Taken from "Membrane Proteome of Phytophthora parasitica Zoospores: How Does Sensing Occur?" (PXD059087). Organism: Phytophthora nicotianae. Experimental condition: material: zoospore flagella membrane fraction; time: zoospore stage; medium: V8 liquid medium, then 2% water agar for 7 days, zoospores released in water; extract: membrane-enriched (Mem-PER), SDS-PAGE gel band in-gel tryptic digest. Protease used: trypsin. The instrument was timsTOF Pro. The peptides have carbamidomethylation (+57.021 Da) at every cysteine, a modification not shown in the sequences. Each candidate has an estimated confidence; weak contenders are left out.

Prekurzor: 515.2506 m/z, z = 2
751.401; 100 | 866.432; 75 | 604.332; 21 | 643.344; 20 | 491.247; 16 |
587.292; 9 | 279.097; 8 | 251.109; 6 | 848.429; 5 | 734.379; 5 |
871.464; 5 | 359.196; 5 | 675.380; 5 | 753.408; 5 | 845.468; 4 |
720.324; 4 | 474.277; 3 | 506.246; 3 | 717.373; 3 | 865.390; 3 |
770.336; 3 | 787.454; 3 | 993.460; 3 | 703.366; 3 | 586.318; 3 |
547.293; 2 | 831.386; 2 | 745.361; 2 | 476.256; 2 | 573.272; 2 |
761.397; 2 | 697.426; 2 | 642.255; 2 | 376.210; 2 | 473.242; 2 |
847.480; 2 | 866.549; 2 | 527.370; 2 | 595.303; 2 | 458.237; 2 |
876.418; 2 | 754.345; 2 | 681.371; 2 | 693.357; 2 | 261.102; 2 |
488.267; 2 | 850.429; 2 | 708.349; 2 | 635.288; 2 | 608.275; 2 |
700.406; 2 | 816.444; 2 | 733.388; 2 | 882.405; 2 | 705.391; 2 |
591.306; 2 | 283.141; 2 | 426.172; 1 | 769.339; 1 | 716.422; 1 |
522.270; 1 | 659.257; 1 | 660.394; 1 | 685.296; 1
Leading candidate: YDFLNTEK
How sure: very high
Lower-ranked matches: none found
Modifications: none
Chemical formula: C47H68N10O16
Cleavages seen: 5 of 7
Neutral mass: 1028.487 Da
Order not fixed by the main ion series: N5-T6, E7-K8
Fragment matches:
  279.10 b(2)
  359.20 y(3)-H2O
  376.21 y(6)++
  426.17 b(3)
  473.24 y(4)-H2O
  476.26 FLNT internal
  491.25 y(4)
  506.25 precursor-H2O++
  586.32 y(5)-H2O
  604.33 y(5)
  635.29 b(5)-H2O
  733.39 y(6)-H2O
  734.38 y(6)-NH3
  751.40 y(6)
  754.35 b(6)
  848.43 y(7)-H2O
  866.43 y(7)